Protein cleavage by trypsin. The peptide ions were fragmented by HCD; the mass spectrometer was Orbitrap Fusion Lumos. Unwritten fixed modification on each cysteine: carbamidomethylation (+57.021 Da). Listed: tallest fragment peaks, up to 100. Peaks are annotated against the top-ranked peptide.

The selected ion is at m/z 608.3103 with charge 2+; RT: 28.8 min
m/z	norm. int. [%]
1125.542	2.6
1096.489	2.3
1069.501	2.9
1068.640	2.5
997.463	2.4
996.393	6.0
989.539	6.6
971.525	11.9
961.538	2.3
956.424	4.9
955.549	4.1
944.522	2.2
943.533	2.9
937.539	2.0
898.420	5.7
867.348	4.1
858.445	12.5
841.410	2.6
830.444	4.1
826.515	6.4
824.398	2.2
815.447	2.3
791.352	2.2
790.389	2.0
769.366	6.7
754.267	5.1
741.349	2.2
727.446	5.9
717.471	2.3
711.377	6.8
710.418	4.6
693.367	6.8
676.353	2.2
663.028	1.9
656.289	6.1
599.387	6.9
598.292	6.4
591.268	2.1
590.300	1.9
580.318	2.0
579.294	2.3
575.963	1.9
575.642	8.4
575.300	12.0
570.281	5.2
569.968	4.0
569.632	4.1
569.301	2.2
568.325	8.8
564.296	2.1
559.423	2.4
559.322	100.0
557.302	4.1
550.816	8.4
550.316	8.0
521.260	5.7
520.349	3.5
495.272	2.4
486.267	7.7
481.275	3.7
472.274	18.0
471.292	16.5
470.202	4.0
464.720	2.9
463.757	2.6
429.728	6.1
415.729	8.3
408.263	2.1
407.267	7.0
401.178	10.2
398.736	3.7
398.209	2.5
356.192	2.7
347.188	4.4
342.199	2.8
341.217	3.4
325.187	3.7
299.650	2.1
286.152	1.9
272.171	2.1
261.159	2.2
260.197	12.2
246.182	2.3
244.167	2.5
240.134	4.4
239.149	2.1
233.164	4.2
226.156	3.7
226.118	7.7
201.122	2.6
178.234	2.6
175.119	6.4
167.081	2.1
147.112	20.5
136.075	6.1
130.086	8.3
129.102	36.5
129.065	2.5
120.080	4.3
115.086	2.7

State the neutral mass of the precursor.
1214.606 Da. Working: subtract the proton mass 1.00728 from the m/z, then multiply by 2.

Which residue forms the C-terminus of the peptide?
Lysine [K].

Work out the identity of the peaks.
{"147.112": "y1", "260.197": "y2", "407.267": "y3", "520.349": "y4", "815.447": "y6", "286.152": "b2", "401.178": "b3", "956.424": "b7", "1069.501": "b8", "129.102": "y1-H2O", "130.086": "y1-NH3", "717.471": "y6-H3PO4", "961.538": "y8-H3PO4", "481.275": "y8-H3PO4++", "521.260": "y8-H2O++", "470.202": "b4-H3PO4", "598.292": "b5-H3PO4", "299.650": "b5-H3PO4++", "711.377": "b6-H3PO4", "791.352": "b6-H2O", "356.192": "b6-H3PO4++", "858.445": "b7-H3PO4", "429.728": "b7-H3PO4++", "971.525": "b8-H3PO4", "486.267": "b8-H3PO4++", "559.322": "prec-H3PO4++", "233.164": "int(LF-CO)", "261.159": "int(LF)", "120.080": "imm F"}

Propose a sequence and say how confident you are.
#1 REDS[Phospho]KLFLK, very high

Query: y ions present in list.
y1, y2, y3, y4 and y6.

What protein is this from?
Large neutral amino acids transporter small subunit 4 (Slc43a2, Q8CGA3), residues 549 to 557.

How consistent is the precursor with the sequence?
Theory gives m/z 608.3103; the error is then 0.0 ppm.